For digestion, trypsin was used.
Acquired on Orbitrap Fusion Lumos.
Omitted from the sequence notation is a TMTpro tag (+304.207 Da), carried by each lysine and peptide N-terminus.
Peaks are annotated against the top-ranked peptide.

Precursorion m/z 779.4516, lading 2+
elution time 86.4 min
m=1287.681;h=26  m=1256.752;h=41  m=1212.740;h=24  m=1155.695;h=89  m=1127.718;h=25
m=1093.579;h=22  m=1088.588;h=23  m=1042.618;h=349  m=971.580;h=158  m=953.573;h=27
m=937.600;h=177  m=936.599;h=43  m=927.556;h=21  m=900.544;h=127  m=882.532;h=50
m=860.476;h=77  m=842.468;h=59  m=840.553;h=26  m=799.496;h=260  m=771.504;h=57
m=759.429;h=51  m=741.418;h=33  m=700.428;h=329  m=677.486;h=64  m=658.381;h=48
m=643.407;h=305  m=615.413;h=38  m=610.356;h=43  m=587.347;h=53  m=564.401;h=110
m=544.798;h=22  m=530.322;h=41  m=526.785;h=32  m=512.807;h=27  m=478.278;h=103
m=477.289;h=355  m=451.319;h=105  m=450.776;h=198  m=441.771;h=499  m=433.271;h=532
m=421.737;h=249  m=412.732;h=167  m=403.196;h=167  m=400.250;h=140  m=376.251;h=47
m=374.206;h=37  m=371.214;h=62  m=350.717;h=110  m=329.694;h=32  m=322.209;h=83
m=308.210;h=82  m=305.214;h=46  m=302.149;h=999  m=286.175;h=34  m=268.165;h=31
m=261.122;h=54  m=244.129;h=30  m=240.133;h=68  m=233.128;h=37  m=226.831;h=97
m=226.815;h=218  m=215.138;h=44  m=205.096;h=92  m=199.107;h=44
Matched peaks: 205.096 [y1], 302.149 [y2], 403.196 [y3], 433.271 [b1], 530.322 [b2], 643.407 [b3], 700.428 [b4], 799.496 [b5], 900.544 [b6], 971.580 [b7], 1042.618 [b8], 1155.695 [b9], 1256.752 [b10], 882.532 [b6-H2O], 953.573 [b7-H2O], 615.413 [a3], 771.504 [a5], 199.107 [internal-TP], 215.138 [internal-IT], 244.129 [internal-TAA], 268.165 [internal-PIG], 286.175 [internal-AIT], 305.214 [intact tag]
Proposed peptide: QPIGVTAAITPW
ID confidence: confident, 99%
Modifications: only the fixed ones
Intensity explained: 51%
Precursor neutral mass: 1556.889 Da